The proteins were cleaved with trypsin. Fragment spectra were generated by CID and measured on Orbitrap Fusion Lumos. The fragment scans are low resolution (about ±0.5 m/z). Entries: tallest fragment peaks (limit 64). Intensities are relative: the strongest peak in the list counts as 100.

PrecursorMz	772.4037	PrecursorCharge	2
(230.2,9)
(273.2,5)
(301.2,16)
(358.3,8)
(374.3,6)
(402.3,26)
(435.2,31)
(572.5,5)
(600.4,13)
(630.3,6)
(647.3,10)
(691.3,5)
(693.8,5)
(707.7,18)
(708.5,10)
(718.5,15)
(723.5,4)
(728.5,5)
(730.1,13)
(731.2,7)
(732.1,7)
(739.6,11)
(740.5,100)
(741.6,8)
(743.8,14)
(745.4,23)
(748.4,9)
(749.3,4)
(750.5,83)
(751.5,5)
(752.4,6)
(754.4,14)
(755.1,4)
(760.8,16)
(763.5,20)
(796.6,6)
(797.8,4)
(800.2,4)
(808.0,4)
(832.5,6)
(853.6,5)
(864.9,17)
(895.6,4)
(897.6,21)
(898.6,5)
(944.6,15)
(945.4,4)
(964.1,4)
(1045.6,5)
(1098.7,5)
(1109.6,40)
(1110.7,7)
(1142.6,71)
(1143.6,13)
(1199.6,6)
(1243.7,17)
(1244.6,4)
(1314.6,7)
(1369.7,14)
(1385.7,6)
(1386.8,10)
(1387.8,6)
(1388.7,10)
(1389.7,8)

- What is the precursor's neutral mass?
  1542.793 Da; that is (m/z − 1.00728) times 2.

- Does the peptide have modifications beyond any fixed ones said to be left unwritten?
  Yes, record a TMT 6/10/11-plex tag on the N-terminus.

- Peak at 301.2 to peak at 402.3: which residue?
  The distance between the peaks is 101.1, which fits the residue mass of threonine (T), 101.0.

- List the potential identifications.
  (+229.16)-ATPTPVTPDMER (confident)

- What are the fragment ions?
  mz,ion
1142.6,y10
1109.6,b9
435.2,y3
402.3,b2
897.6,b7
763.5,prec-18^2
1243.7,y11
301.2,b1
944.6,y8
1369.7,b11
1143.6,y10 13C
600.4,b4
647.3,y5
748.4,y6
1110.7,b9 13C
796.6,b6
630.3,y5-17
374.3,a2
273.2,a1
898.6,b7 13C
1045.6,y9
1244.6,y11 13C
945.4,y8 13C
749.3,y6 13C

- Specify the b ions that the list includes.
  b1, b2, b4, b6, b7, b9 and b11.